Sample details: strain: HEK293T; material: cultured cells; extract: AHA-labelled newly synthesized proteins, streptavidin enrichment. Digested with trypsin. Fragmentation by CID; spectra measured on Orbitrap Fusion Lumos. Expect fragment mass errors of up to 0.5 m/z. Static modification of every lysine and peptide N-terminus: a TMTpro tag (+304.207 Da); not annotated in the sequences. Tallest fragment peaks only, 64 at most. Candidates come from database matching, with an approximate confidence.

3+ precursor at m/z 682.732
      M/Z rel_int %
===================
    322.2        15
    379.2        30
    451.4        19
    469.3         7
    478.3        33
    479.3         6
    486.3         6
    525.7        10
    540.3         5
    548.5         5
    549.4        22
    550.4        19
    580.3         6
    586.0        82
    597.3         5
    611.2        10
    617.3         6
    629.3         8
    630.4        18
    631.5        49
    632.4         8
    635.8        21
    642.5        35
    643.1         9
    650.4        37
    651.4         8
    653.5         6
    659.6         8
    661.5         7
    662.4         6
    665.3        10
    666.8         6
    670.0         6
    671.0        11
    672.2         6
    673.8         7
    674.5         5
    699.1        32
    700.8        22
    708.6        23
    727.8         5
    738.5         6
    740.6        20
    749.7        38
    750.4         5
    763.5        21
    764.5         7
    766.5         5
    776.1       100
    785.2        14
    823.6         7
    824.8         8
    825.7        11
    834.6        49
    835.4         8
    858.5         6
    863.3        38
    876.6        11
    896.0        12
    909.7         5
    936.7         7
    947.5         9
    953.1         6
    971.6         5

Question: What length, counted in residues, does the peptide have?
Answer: Number of residues: 17.

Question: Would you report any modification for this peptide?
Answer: No, none.

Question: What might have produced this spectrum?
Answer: VGGIPGWQALLTAVGFR
Est. probability: 99%

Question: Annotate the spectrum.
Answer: y2 = 322.2, y3 = 379.2, y4 = 478.3, y5 = 549.4, y6 = 650.4, y7 = 763.5, y8 = 876.6, y9 = 947.5, y13 2+ = 708.6, b7 = 971.6, b9 2+ = 586.0, b10 2+ = 642.5, b11 2+ = 699.1, b12 2+ = 749.7, b13 2+ = 785.2, b14 2+ = 834.6, b15 2+ = 863.3, b16 2+ = 936.7, b12-H2O 2+ = 740.6, b13-H2O 2+ = 776.1, b14-H2O 2+ = 825.7, b4 or y11 2+ = 631.5, y4 iso1 = 479.3, y6 iso1 = 651.4, y7 iso1 = 764.5

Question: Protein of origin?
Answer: Tetratricopeptide repeat protein 28 (TTC28, Q96AY4), residues 1775 to 1791.